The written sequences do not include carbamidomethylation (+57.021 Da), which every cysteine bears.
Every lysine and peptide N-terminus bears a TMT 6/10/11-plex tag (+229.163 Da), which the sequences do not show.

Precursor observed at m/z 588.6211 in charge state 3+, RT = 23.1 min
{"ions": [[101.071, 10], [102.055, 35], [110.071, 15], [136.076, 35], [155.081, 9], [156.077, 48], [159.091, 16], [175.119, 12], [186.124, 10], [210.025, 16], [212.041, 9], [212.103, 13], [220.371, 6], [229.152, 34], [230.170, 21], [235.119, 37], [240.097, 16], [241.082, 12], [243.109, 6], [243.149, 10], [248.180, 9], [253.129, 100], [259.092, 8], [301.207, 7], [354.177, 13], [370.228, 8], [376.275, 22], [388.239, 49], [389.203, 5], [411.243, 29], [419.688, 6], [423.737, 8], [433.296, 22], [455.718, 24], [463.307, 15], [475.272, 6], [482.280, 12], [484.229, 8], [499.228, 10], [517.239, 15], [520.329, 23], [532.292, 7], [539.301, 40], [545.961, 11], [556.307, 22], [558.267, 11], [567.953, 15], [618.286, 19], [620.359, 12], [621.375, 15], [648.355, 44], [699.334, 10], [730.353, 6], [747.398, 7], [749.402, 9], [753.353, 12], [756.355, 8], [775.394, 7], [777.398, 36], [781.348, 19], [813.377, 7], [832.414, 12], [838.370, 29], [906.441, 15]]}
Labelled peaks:
101.071,immonium Q
102.055,immonium E
110.071,immonium H
136.076,immonium Y
156.077,y1
230.170,tag ion
235.119,y2-H2O
253.129,y2
301.207,b1
354.177,y3
370.228,b2-H2O
388.239,b2
499.228,y4-H2O
517.239,y4
620.359,a4
648.355,b4
730.353,y6
749.402,a5
777.398,b5
906.441,b6
Putative IDs:
- ASPYEEQNVYTPH (confidence 99%)
Modified residues: only the fixed ones; Elemental formula: C76[13C]4H115N18[15N]O26; Calculated monoisotopic mass: 1762.8365 Da; Mass error: +2.8 ppm; Intensity explained: 46%; Cleavages seen: 10 of 12; Observed mass: 1762.841 Da

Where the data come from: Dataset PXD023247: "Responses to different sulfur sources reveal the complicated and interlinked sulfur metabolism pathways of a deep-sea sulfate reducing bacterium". Derived from Oceanidesulfovibrio marinus. The digest was prepared with trypsin. Peptides were fragmented with HCD and the spectra were recorded on Q Exactive Plus.